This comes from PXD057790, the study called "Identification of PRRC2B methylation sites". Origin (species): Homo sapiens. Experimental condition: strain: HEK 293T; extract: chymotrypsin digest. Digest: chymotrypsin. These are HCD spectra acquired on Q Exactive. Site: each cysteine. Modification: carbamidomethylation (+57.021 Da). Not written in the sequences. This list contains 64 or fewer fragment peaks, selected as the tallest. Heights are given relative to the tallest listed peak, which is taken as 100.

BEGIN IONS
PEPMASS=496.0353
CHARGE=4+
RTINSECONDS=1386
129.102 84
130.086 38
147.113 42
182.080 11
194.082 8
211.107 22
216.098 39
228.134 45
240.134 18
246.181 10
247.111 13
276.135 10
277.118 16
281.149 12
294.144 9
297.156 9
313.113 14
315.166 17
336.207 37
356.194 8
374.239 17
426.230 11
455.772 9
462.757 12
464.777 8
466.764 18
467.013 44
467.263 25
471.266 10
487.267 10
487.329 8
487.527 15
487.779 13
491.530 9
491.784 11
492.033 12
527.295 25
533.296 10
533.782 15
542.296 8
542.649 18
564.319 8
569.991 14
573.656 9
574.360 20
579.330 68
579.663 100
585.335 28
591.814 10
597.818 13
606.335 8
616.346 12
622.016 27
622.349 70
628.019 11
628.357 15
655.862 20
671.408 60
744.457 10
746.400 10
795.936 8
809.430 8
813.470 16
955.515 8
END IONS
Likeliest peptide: VQQAKQRVDEKPSLGAVK [very high]
Mods: none
Chemical formula: C85H149N27O27
Monoisotopic mass: 1980.1116 Da
Precursor error: +0.2 ppm
Bonds covered: 10 of 17
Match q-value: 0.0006
Source protein: Protein PRRC2B (PRRC2B, Q5JSZ5)
Organism: Homo sapiens
Order taken from the database: A4-D9, S13-L14, G15-A16
Marked peaks: y1 at 147.113, y2 at 246.181, y4 at 374.239, y6 at 574.360, y7 at 671.408, y7²⁺ at 336.207, y9²⁺ at 464.777, y15²⁺ at 813.470, y15³⁺ at 542.649, y16³⁺ at 585.335, y17³⁺ at 628.019, y17⁴⁺ at 471.266, b2 at 228.134, b3 at 356.194, b9²⁺ at 527.295, b10²⁺ at 591.814, b11²⁺ at 655.862, y1-H2O at 129.102, y1-NH3 at 130.086, y9-H2O²⁺ at 455.772, b2-NH3 at 211.107, b14-NH3²⁺ at 795.936, precursor-H2O⁴⁺ at 491.530, precursor-NH3⁴⁺ at 491.784, precursor-NH3⁴⁺ isotope at 492.033, y17³⁺ isotope at 628.357